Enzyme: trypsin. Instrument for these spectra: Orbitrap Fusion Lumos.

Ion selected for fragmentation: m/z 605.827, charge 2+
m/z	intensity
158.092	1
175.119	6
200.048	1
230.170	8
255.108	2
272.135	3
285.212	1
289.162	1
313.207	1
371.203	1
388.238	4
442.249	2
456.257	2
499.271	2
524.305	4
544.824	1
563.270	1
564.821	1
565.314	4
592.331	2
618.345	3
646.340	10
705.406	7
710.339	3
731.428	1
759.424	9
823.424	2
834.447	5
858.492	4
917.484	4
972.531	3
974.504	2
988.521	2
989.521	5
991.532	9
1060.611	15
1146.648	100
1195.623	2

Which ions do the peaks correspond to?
[(175.119, "y1"), (289.162, "y2"), (705.406, "y6"), (834.447, "y7"), (563.270, "b3"), (710.339, "b4"), (823.424, "b5"), (158.092, "y1-NH3"), (272.135, "y2-NH3"), (371.203, "y3-NH3"), (442.249, "b2-CH4SO"), (499.271, "b3-CH4SO"), (646.340, "b4-CH4SO"), (759.424, "b5-CH4SO"), (858.492, "b6-CH4SO"), (972.531, "b7-CH4SO"), (230.170, "cleaved tag")]

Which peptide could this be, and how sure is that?
#1 [+229.1629]-M[+15.9949]EGFIVNR (99%)

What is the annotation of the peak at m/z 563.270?
At m/z 563.270 the ion is b3, which denotes the first 3 residues (MEG), charge 1+.

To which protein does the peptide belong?
Prostaglandin reductase 1 (PTGR1, A0A8C0MR59), residues 267 to 274 (other genes whose proteins hold it: 1).